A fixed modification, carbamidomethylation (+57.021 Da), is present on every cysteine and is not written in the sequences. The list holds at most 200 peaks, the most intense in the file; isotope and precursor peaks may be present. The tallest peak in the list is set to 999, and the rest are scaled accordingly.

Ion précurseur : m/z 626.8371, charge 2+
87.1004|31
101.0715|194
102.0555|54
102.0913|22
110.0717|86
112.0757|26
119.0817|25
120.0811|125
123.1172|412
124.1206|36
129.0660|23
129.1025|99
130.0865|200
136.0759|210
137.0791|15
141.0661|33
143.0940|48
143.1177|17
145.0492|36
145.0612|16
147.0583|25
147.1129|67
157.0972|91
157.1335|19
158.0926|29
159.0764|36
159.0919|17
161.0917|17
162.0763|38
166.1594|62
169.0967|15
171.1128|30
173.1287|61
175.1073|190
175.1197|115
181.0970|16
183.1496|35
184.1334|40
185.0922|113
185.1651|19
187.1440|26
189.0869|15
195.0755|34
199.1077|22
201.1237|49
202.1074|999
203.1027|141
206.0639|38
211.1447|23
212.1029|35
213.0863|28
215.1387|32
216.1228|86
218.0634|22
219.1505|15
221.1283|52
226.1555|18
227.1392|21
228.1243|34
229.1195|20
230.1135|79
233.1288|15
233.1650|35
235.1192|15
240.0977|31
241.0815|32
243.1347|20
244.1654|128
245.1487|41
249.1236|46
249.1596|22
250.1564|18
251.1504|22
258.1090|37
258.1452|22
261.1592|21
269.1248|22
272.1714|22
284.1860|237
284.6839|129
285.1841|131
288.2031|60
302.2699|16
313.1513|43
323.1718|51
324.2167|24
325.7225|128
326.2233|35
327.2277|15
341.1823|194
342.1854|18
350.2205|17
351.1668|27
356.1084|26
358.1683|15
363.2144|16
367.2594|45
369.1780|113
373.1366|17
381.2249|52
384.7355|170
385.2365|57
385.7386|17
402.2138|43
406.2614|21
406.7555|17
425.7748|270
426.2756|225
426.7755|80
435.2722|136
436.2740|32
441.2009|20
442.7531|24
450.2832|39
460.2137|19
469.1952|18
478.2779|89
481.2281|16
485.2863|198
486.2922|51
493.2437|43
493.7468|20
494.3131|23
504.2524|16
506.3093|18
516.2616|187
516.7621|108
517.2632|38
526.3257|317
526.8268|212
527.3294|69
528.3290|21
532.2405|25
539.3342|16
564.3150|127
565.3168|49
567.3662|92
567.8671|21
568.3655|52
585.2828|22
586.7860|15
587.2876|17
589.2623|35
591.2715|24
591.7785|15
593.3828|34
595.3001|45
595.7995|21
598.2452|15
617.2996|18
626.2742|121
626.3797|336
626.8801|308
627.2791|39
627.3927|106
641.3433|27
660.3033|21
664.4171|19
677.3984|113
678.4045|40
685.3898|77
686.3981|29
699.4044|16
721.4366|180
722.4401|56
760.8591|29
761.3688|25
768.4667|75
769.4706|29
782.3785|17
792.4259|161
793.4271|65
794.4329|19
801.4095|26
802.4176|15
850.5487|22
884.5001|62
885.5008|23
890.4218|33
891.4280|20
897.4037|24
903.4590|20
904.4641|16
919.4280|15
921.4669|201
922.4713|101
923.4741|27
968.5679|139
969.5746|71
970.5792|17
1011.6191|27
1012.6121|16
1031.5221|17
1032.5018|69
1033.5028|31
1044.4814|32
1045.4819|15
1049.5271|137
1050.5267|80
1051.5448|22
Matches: {"[Gln->pyro-Glu]-QGSLYGAVLHPK": "high, 90%"}
Modifications: cyclisation to pyroglutamate on the N-terminus | Calculated mass: 1251.6612 Da | Precursor error: -1.2 ppm | Matched intensity: 15% | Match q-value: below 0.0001 | Source protein: Uncharacterized protein (Esi_0174_0005, D8LGL1) | Location: 304-315 | Residues the ladder does not order: Q1-L4
Explained peaks: [(147.1129, "y1"), (244.1654, "y2"), (381.2249, "y3"), (494.3131, "y4"), (593.3828, "y5"), (664.4171, "y6"), (721.4366, "y7"), (884.5001, "y8"), (442.7531, "y8^2"), (369.1780, "b4"), (532.2405, "b5"), (589.2623, "b6"), (660.3033, "b7"), (129.1025, "y1-18"), (130.0865, "y1-17"), (226.1555, "y2-18"), (227.1392, "y2-17"), (363.2144, "y3-18"), (351.1668, "b4-18"), (141.0661, "a2"), (341.1823, "a4"), (101.0715, "imm Q"), (110.0717, "imm H"), (136.0759, "imm Y"), (137.0791, "imm Y+i"), (342.1854, "a4+i"), (722.4401, "y7+i"), (885.5008, "y8+i")]
Apparently also in the isolation window: TTQEDLEFLR (2+), giving y1 175.1197, b2 203.1027, y2 288.2031, y3 435.2722, y4 564.3150, y5 677.3984, y6 792.4259, y7 921.4669, y8 1049.5271

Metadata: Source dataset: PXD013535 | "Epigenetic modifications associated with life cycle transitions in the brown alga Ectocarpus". The sample was prepared from Ectocarpus siliculosus. The sample: strain: Ec32; material: histones from isolated nuclei; extract: acid-extracted histones, SDS-PAGE gel band, protease digest. Proteins were proteolysed with trypsin. Instrument used: Q Exactive HF-X. Fragmentation used: HCD.